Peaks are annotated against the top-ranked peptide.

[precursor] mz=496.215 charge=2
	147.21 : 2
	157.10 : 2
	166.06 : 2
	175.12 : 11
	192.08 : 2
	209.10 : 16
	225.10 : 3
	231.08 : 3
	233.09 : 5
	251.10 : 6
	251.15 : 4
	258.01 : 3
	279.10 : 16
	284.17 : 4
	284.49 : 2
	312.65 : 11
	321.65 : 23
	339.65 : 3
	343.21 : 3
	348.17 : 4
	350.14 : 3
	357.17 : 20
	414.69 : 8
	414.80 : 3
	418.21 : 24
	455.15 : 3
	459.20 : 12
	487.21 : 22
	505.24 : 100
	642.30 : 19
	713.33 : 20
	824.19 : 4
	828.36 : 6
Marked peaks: y5 (505.24); y4 (418.21); y6++ (321.65); precursor-H2O++ (487.21); y7++ (357.17); y7 (713.33); y6 (642.30); internal-AH (209.10); b2 (279.10); y6-H2O++ (312.65); y1 (175.12); y8++ (414.69); y8 (828.36); a2 (251.10); y7-H2O++ (348.17)
Sequence: YDAHSGGER
Match confidence: 0.99
Alternative assignments: none in contention
Mods: none
Elemental formula: C40H58N14O16
Share of listed intensity explained: 83%
Bond coverage: 6 of 8
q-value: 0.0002
Organism: Arabidopsis thaliana
Neutral mass: 990.415 Da
Order not fixed by the main ion series: G6-E8

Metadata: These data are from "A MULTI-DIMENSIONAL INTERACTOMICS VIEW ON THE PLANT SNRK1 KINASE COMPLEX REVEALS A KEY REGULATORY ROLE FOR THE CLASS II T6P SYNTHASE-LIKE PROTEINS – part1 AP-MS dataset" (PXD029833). Source species: Arabidopsis thaliana. Cleavage enzyme: trypsin.